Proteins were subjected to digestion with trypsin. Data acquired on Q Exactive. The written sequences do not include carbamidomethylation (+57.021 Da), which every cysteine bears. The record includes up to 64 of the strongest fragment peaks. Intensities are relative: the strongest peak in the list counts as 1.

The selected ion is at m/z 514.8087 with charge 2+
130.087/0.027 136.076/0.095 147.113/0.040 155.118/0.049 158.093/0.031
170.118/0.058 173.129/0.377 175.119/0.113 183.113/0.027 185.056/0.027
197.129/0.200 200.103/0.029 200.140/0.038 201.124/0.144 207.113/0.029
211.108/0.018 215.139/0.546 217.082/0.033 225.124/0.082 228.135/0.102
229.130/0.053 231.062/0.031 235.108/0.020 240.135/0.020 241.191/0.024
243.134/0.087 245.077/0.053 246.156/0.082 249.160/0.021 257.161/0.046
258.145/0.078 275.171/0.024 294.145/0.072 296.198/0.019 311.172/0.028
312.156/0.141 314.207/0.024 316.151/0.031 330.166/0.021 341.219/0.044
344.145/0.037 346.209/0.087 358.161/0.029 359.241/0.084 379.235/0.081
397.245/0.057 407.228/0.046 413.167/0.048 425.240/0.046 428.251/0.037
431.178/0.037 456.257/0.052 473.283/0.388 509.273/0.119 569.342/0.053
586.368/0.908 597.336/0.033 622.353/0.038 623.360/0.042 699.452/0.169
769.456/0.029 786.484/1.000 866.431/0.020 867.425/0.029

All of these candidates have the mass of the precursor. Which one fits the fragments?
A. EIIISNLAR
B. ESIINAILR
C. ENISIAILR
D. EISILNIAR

Answer: D

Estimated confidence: 99%
Peak labels: 158.093 (y1-NH3); 175.119 (y1); 200.140 (internal LN-CO); 215.139 (a2); 225.124 (b2-H2O); 228.135 (internal LN); 229.130 (y2-NH3); 243.134 (b2); 246.156 (y2); 296.198 (internal ISI-H2O); 312.156 (b3-H2O); 314.207 (internal ISI); 330.166 (b3); 341.219 (internal ILN); 359.241 (y3); 425.240 (b4-H2O); 428.251 (internal SILN); 456.257 (y4-NH3); 473.283 (y4); 569.342 (y5-NH3); 586.368 (y5); 699.452 (y6); 769.456 (y7-NH3); 786.484 (y7)
Probable second peptide in the scan: SIDDLEDELYAQK, 3+, precursor 513.58. Ions: 147.113 (y1); 201.124 (b2); 275.171 (y2); 316.151 (b3); 346.209 (y3); 431.178 (b4); 509.273 (y4); 622.353 (y5); 866.431 (y7)